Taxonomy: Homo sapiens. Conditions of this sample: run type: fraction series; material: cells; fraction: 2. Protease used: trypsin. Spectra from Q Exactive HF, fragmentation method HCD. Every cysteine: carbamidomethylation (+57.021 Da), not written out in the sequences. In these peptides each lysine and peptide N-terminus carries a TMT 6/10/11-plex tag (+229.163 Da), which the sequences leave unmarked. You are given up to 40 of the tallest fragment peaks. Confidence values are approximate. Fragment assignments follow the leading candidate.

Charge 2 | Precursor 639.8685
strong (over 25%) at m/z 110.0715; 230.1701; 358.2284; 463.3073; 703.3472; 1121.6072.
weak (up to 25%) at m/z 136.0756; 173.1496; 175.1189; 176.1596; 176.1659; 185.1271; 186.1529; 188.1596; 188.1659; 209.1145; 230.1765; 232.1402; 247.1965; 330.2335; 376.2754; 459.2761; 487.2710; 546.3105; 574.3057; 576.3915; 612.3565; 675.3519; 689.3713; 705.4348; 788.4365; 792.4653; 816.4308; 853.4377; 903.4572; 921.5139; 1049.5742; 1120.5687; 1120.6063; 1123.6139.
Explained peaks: y1 +K = 376.2754 | y2 +S = 463.3073 | y3 +I = 576.3915 | y4 +E = 705.4348 | y5 +S = 792.4653 | y6 +E = 921.5139 | b1 +Q = 358.2284 | b2 +E = 487.2710 | b3 +S = 574.3057 | b4 +E = 703.3472 | b5 +I = 816.4308 | b6 +S = 903.4572 | a1 = 330.2335 | a2 = 459.2761 | a3 = 546.3105 | a4 = 675.3519 | a5 = 788.4365 | whole tag = 230.1701
Candidate sequences: {"QESEISK": 0.98}
Precursor mass error: -0.6 ppm
Matched intensity: 62%
Cleavages seen: 6 of 6
Protein's organism: Homo sapiens
Precursor neutral mass: 1277.722 Da
Order not shown by the fragments: none